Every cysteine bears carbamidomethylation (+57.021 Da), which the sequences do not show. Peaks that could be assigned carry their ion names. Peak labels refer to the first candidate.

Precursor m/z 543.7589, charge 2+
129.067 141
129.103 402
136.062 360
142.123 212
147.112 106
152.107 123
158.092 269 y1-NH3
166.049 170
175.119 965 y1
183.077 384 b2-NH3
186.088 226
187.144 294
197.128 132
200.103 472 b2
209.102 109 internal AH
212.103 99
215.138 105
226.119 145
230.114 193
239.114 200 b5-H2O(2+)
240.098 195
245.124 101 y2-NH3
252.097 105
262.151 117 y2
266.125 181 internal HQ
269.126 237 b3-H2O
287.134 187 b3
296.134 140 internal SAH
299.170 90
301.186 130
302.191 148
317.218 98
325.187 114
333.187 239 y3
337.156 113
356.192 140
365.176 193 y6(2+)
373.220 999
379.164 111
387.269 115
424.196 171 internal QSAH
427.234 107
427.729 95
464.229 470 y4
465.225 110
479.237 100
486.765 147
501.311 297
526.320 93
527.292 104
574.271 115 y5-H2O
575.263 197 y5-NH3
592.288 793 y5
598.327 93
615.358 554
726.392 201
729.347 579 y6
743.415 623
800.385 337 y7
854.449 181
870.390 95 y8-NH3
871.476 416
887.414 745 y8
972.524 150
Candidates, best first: {"AQSAHQMASR": "99%"}
Modified residues: none
Formula: C42H71N17O15S
Monoisotopic mass: 1085.5036 Da
Bond coverage: 8 of 9
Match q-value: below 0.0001
Precursor neutral mass: 1085.503 Da
Residues the ladder does not order: A1-Q2

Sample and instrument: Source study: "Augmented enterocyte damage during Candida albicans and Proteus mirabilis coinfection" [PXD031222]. The study's record names Candida albicans and Proteus mirabilis HI4320. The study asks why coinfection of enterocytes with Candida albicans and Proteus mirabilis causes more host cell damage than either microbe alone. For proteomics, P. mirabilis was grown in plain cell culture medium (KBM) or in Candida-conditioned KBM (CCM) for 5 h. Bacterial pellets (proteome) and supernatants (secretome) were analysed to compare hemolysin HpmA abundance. Conditions of this sample: strain: HI4320; medium: KBM cell culture medium; treatment: none (unconditioned medium); time: 5 h. The protein sample was treated with trypsin for digestion. The instrument was Q Exactive HF.